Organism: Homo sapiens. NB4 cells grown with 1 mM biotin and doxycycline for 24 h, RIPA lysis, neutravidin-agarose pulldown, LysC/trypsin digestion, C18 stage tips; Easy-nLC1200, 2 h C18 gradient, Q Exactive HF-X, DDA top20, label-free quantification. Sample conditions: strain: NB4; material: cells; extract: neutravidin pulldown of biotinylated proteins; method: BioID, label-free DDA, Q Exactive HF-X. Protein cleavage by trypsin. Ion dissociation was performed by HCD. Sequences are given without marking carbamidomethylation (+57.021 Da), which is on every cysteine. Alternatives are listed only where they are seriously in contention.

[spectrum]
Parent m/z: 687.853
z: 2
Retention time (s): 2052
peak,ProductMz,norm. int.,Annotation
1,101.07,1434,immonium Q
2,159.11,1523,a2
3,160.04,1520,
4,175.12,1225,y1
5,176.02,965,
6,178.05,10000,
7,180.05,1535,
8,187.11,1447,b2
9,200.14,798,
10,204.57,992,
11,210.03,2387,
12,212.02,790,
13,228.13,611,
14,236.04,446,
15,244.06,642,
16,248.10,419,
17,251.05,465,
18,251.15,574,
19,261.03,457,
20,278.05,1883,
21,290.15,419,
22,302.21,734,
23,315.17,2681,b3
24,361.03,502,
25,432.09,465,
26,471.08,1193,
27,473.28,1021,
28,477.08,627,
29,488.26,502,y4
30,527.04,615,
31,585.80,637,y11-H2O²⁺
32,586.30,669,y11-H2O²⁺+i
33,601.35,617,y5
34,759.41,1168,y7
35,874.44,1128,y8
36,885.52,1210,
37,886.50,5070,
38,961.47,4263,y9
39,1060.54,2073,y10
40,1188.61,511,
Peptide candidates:
#1 SVQVSDASLQNAR [0.99]
PTMs: none
Elemental formula: C55H95N19O22
Calculated monoisotopic mass: 1373.6899 Da
Explained intensity: 34%
Organism: Homo sapiens
Residues whose order the peaks leave open: S1-V2, A7-S8, Q10-A12